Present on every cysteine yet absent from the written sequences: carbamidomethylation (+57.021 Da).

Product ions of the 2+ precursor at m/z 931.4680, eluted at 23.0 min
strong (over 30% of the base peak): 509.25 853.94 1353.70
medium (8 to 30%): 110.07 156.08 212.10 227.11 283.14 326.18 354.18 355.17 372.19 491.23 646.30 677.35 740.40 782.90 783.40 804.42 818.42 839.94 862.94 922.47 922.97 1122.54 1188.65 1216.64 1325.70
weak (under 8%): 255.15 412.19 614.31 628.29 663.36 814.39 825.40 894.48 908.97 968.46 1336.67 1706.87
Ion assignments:
y1 +H 156.08
y2 +A 227.11
y4 +GA 355.17
y5 +G 412.19
y6 +P 509.25
y7 +H 646.30
y9 +PA 814.39
y11 +PG 968.46
y13 +PG 1122.54
y18++ 825.40
b7 740.40
b9 +PG 894.48
b13 1216.64
b14 +H 1353.70
b14++ 677.35
b17++ +PGG 782.90
b18++ +A 818.42
b19 +A 1706.87
b19++ 853.94
b14-NH3 1336.67
a13 1188.65
a14 1325.70
precursor-H2O++ 922.47
precursor-NH3++ 922.97
int(GPG) 212.10
int(PGGA) 283.14
int(PGGAA) 354.18
H immonium 110.07
b17++ isotope 783.40
Rank 1: VLGGQERPGPGPAHPGGAAH
Posterior probability: 99%
Other contenders: nothing close
Chemical formula: C80H124N28O24 | Precursor error: -6.9 ppm | Intensity explained: 83% | Cleavages seen: 11 of 19 | Source protein: AT-rich interactive domain-containing protein 3A (ARID3A, Q99856) | Location: 191-210 | Species: Homo sapiens | Precursor neutral mass: 1860.921 Da

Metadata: The specimen is from Homo sapiens. For these spectra the fragmentation method was HCD.